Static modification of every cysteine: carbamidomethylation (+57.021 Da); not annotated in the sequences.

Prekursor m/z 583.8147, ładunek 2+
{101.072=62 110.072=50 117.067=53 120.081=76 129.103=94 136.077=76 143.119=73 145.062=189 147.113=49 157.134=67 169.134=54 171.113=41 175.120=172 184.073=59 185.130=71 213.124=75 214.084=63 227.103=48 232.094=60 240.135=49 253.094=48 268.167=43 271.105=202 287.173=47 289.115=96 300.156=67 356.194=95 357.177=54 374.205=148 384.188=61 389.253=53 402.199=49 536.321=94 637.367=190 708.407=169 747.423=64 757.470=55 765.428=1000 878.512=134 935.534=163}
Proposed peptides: {"SGSGLGATFTLR": "99%"}
PTMs: none
Theoretical neutral mass: 1165.6091 Da
Precursor mass error: +4.9 ppm
Explained intensity: 73%
Bonds covered: 9 of 11
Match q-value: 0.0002
Taxon: Rattus norvegicus
Order taken from the database: S1-G2, T10-L11
Fragment ions:
{101.072=62(n/a) 110.072=50(n/a) 117.067=53(a2) 120.081=76(imm F) 129.103=94(n/a) 136.077=76(n/a) 143.119=73(int(GL-CO)) 145.062=189(b2) 147.113=49(n/a) 157.134=67(n/a) 169.134=54(n/a) 171.113=41(int(GL)) 175.120=172(y1) 184.073=59(n/a) 185.130=71(n/a) 213.124=75(n/a) 214.084=63(b3-H2O) 227.103=48(n/a) 232.094=60(b3) 240.135=49(n/a) 253.094=48(n/a) 268.167=43(n/a) 271.105=202(b4-H2O) 287.173=47(n/a) 289.115=96(b4) 300.156=67(n/a) 356.194=95(n/a) 357.177=54(n/a) 374.205=148(a5) 384.188=61(b5-H2O) 389.253=53(y3) 402.199=49(b5) 536.321=94(y4) 637.367=190(y5) 708.407=169(y6) 747.423=64(y7-H2O) 757.470=55(n/a) 765.428=1000(y7) 878.512=134(y8) 935.534=163(y9)}

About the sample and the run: Organisms in this study: Mus musculus and Rattus norvegicus. Protein digestion was performed with trypsin. Acquired with HCD fragmentation.